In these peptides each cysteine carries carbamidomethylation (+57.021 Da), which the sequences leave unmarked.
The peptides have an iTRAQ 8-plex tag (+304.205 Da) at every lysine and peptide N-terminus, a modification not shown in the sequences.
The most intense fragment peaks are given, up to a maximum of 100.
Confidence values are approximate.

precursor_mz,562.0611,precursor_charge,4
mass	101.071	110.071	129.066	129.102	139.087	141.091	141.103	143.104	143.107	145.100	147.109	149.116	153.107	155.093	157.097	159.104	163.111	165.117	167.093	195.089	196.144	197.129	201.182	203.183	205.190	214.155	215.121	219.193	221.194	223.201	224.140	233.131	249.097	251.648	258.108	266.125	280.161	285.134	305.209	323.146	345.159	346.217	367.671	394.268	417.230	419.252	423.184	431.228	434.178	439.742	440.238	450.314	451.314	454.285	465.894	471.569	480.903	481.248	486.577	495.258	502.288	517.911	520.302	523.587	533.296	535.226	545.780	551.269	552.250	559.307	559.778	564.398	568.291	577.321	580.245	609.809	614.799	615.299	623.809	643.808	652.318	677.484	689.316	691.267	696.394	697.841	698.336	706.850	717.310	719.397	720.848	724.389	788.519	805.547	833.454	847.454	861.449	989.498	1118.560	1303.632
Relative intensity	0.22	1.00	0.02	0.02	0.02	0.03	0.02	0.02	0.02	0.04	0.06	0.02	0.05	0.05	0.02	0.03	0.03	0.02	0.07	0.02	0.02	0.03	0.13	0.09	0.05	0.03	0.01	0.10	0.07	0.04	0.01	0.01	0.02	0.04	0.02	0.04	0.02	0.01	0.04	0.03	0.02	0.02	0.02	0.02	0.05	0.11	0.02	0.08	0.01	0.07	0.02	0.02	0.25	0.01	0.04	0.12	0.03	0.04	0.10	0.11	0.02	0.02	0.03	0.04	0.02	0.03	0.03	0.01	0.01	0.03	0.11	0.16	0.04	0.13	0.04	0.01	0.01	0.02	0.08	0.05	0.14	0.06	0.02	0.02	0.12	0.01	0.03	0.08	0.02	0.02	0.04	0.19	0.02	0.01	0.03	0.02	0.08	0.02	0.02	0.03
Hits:
1) NTGFHQEQGHQLLK	99%
Elemental formula: C85[13C]14H157N29[15N]2O28
Calculated mass: 2244.2225 Da
Mass error: -3.2 ppm
Explained intensity: 62%
Cleavages seen: 13 of 13
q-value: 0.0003
Precursor neutral mass: 2244.215 Da
Order not shown by the fragments: none
Fragment matches:
ion	m/z
y1	451.314
y2	564.398
y3	677.484
y4	805.547
b1	419.252
b2	520.302
b3	577.321
b4	724.389
b5	861.449
b5^2+	431.228
b6	989.498
b6^2+	495.258
b7	1118.560
b7^2+	559.778
b8^2+	623.809
b9	1303.632
b9^2+	652.318
b10^2+	720.848
b10^3+	480.903
b11^3+	523.587
y4-17	788.519
b2-18	502.288
b3-18	559.307
b7-17^2+	551.269
b8-18^2+	614.799
b8-17^2+	615.299
b9-17^2+	643.808
a4	696.394
a5	833.454
internal GH-28	167.093
internal GH	195.089
internal QE	258.108
internal HQ	266.125
internal FH	285.134
internal QGH	323.146
immonium Q	101.071
immonium H	110.071
cleaved tag	305.209

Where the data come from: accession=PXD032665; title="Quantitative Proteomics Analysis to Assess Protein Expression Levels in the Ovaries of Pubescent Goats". organism=Capra hircus. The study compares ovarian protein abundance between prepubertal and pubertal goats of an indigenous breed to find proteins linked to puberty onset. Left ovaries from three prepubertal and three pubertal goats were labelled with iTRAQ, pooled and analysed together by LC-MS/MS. The sample: strain: Anhui white goat; material: ovary; itraq mix: prepubertal and pubertal ovaries. The proteins underwent trypsin digestion. MS used: Q Exactive HF.